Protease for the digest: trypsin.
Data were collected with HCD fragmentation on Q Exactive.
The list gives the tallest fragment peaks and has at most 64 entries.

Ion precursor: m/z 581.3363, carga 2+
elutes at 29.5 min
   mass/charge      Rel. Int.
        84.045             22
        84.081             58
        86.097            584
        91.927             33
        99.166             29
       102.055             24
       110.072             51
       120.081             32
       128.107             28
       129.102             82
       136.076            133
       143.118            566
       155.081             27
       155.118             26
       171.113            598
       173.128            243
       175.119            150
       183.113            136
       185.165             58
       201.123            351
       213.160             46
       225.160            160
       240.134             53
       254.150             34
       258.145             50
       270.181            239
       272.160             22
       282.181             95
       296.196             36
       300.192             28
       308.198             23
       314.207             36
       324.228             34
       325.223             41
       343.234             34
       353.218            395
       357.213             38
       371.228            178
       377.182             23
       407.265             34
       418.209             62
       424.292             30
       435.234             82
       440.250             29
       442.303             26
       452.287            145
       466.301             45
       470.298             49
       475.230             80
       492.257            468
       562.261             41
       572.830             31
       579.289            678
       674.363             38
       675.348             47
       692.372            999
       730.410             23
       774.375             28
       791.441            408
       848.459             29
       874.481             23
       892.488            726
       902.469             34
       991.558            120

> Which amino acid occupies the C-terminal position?
R = arginine.

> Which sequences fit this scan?
GLVTVLSGPYR
Reliability: very strong, 99%

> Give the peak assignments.
- immonium L/I, 86.097
- immonium Y, 136.076
- a(2), 143.118
- int. GP, 155.081
- b(2), 171.113
- int. VT-CO, 173.128
- y(1), 175.119
- int. VT-H2O, 183.113
- int. LV-CO, 185.165
- int. VT, 201.123
- int. LV, 213.160
- int. LSG-H2O, 240.134
- int. LSG, 258.145
- b(3), 270.181
- int. VTV-H2O, 282.181
- int. LVT-H2O, 296.196
- int. VTV, 300.192
- int. LVT, 314.207
- a(4), 343.234
- b(4)-H2O, 353.218
- int. VLSG, 357.213
- b(4), 371.228
- y(3)-NH3, 418.209
- y(3), 435.234
- a(5), 442.303
- b(5)-H2O, 452.287
- b(5), 470.298
- y(4)-NH3, 475.230
- y(4), 492.257
- y(5)-NH3, 562.261
- y(5), 579.289
- y(6)-H2O, 674.363
- y(6)-NH3, 675.348
- y(6), 692.372
- y(7), 791.441
- y(8)-H2O, 874.481
- y(8), 892.488
- y(9), 991.558

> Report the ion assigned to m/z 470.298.
It is b(5) at m/z 470.298: the first 5 residues (GLVTV), charge 1+.

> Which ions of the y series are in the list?
y1, y3, y4, y5, y6, y7, y8 and y9.